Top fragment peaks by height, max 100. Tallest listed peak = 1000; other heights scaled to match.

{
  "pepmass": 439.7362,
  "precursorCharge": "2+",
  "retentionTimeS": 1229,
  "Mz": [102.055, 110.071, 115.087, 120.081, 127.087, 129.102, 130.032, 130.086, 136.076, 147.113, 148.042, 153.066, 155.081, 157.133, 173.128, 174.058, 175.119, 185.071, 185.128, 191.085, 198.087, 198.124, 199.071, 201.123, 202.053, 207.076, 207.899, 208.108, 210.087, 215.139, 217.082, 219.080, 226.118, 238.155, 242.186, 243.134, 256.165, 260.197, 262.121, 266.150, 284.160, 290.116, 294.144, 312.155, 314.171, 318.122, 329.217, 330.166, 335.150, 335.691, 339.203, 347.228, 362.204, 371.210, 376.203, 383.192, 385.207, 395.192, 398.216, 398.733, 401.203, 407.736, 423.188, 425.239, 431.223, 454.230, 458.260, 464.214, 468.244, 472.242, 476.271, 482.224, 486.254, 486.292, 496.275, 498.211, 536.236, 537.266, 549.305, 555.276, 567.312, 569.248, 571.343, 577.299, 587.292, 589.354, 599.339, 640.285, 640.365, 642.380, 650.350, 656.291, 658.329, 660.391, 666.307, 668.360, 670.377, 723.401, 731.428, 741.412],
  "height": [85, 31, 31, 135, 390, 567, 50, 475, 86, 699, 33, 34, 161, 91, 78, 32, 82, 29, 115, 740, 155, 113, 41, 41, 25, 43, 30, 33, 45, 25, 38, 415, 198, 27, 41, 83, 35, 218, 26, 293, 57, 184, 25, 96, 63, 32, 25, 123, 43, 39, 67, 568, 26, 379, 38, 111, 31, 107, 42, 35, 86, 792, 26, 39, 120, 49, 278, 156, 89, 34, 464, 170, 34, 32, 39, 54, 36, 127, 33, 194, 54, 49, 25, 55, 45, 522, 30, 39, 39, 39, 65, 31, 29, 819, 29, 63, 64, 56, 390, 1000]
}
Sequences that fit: {"M[Oxidation]AALESLK": "almost certain"}
Calculated mass: 877.4579 Da
Precursor error: -0.1 ppm
Explained intensity: 65%
Protein match: Myomesin-1 (MYOM1, P52179)
Organism: Homo sapiens
Measured neutral mass: 877.458 Da
Residues whose order the peaks leave open: none
Assignments:
m/z 147.11: y1
m/z 260.20: y2
m/z 347.23: y3
m/z 476.27: y4
m/z 589.35: y5
m/z 660.39: y6
m/z 731.43: y7
m/z 219.08: b2
m/z 290.12: b3
m/z 129.10: y1-H2O
m/z 130.09: y1-NH3
m/z 242.19: y2-H2O
m/z 329.22: y3-H2O
m/z 458.26: y4-H2O
m/z 571.34: y5-H2O
m/z 642.38: y6-H2O
m/z 155.08: b2-CH4SO
m/z 226.12: b3-CH4SO
m/z 339.20: b4-CH4SO
m/z 468.24: b5-CH4SO
m/z 555.28: b6-CH4SO
m/z 668.36: b7-CH4SO
m/z 191.09: a2
m/z 262.12: a3
m/z 407.74: prec-CH4SO++
m/z 431.22: prec-NH3++
m/z 157.13: internal AL-CO
m/z 173.13: internal SL-CO
m/z 185.13: internal AL
m/z 199.07: internal ES-H2O
m/z 201.12: internal SL
m/z 215.14: internal LE-CO
m/z 217.08: internal ES
m/z 243.13: internal LE
m/z 256.17: internal AAL
m/z 312.16: internal LES-H2O
m/z 314.17: internal ALE
m/z 330.17: internal LES
m/z 385.21: internal AALE
m/z 401.20: internal ALES
m/z 102.06: Imm-E

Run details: Derived from Homo sapiens. The sample: material: right atrium biopsy; clinical group: mitral valve regurgitation; fraction: 11. Proteins were digested with trypsin. Mass spectrometer: Q Exactive. Fragmentation method: HCD.